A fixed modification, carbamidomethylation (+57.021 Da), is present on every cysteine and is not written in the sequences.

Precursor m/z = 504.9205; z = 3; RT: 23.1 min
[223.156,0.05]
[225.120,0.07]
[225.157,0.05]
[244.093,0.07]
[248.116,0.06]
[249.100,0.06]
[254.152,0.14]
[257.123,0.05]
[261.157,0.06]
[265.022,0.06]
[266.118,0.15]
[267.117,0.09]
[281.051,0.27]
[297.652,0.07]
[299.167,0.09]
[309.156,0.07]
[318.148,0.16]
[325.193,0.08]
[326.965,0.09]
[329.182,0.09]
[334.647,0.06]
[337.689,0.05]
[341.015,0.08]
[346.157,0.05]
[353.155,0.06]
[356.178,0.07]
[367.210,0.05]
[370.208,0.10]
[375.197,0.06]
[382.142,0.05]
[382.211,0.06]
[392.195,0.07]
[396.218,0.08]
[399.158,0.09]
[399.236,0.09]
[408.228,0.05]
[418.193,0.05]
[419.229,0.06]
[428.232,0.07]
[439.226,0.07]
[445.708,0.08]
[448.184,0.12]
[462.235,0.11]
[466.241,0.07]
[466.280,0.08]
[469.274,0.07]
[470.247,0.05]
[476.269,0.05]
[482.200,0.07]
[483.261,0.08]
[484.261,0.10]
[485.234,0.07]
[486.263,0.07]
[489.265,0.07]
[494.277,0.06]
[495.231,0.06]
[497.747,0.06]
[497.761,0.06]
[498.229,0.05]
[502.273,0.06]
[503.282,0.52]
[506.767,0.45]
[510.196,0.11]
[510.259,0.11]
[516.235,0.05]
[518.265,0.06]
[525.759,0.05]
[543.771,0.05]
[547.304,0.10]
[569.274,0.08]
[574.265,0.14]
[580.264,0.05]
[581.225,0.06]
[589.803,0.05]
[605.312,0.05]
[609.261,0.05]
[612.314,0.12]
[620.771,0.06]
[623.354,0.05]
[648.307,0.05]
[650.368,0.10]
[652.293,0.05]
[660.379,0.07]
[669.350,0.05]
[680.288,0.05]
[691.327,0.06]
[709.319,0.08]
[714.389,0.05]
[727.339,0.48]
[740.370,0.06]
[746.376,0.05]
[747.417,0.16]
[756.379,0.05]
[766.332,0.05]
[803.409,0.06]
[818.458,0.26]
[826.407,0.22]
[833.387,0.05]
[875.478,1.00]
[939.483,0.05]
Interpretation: M[Oxidation]AVQQLVDEHQAK - firm
Calculated mass: 1511.7402 Da | Mass error: -0.4 ppm | Explained intensity: 21%
Ions assigned: 254.15 [b3-CH4SO], 297.65 [y5-H2O++], 318.15 [b3], 329.18 [y3-NH3], 382.21 [b4-CH4SO], 466.24 [y4-NH3], 470.25 [y8++], 483.26 [y4], 525.76 [y9-NH3++], 574.27 [b5], 589.80 [y10-NH3++], 612.31 [y5], 623.35 [b6-CH4SO], 648.31 [b11++], 669.35 [b6-H2O], 709.32 [y6-H2O], 727.34 [y6], 826.41 [y7], 939.48 [y8]

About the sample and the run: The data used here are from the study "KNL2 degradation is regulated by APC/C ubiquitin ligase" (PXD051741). Source species: Arabidopsis thaliana. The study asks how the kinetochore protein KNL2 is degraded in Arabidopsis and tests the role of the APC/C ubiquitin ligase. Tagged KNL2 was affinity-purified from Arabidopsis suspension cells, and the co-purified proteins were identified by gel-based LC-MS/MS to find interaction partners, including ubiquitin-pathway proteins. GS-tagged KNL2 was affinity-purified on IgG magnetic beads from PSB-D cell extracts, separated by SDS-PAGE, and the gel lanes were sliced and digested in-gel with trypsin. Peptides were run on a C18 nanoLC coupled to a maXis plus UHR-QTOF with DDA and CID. Sample conditions: extract: IgG bead affinity purification, in-gel tryptic digest. Digestion enzyme: trypsin. Instrument of acquisition: maXis.